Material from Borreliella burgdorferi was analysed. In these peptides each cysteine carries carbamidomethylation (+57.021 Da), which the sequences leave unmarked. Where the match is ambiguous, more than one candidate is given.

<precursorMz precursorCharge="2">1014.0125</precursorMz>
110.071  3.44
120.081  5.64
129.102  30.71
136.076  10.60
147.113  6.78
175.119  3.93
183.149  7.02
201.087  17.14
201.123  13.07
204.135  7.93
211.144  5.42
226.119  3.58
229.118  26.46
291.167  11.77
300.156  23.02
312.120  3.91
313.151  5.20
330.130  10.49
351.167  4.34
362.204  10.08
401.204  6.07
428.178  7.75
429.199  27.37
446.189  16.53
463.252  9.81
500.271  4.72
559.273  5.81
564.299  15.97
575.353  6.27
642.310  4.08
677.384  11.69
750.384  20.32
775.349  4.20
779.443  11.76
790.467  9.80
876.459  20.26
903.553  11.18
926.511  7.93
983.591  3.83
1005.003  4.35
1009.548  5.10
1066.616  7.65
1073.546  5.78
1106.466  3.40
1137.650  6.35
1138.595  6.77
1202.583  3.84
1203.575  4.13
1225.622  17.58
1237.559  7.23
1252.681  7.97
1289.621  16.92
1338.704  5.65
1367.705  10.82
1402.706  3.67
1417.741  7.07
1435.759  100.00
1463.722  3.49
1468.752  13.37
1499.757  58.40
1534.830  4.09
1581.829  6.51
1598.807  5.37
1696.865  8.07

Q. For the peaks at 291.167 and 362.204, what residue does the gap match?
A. The observed gap, 71.037, agrees with the residue mass of alanine (A), 71.037.

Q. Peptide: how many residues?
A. A total of 19 residues.

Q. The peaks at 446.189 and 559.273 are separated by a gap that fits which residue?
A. Subtraction gives 113.084, which matches the residue mass of leucine or isoleucine (L/I) (113.084).

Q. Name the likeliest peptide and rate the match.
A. N(deam)SKDLTDDAYLLLTTASGK 99%

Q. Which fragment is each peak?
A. 129.102 = y(1)-18, 446.189 = b(4), 564.299 = y(6), 1468.752 = y(14), 291.167 = y(3), 677.384 = y(7), 903.553 = y(9), 1367.705 = y(13), 136.076 = imm. Y, 362.204 = y(4), 463.252 = y(5), 790.467 = y(8), 1696.865 = y(16), 1252.681 = y(12), 204.135 = y(2), 428.178 = b(4)-18, 1066.616 = y(10), 1237.559 = b(11), 147.113 = y(1), 1581.829 = y(15), 1137.650 = y(11), 559.273 = b(5), 313.151 = b(3)-18, 1005.003 = parent-18^2+, 775.349 = b(7), 642.310 = b(6)-18, 1463.722 = b(13), 1106.466 = b(10)-18

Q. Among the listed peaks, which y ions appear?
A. y1, y2, y3, y4, y5, y6, y7, y8, y9, y10, y11, y12, y13, y14, y15 and y16.

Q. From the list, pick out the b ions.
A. b4, b5, b7, b11 and b13.

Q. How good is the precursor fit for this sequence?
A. From the calculated m/z, 1014.0126, an error of -0.1 ppm follows.

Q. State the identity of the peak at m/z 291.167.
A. At m/z 291.167: y(3), corresponding to the last 3 residues (SGK), charge 1+.